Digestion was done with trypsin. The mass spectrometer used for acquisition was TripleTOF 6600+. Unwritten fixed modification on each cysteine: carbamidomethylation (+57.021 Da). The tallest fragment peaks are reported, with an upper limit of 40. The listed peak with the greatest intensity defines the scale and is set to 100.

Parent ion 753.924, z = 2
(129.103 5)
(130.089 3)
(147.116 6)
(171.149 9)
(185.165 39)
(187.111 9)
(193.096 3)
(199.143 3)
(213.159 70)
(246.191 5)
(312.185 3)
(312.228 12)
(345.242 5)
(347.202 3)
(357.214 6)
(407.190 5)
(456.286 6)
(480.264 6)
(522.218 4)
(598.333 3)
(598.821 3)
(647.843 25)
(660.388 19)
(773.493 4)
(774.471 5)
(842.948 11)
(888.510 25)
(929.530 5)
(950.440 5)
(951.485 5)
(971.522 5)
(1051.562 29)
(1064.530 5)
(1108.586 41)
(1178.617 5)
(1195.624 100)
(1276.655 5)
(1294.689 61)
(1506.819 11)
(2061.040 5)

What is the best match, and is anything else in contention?
LVVSGYDLSEVVVK
Assignment confidence: 0.99

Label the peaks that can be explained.
y1 147.116; y6 660.388; y8 888.510; y9 1051.562; y10 1108.586; y11 1195.624; y12 1294.689; y12^2 647.843; b2 213.159; b3 312.228; b5 456.286; y1-H2O 129.103; y11-NH3 1178.617; y12-H2O 1276.655; a2 185.165; int(VV-CO) 171.149; int(VV) 199.143; int(VSGY) 407.190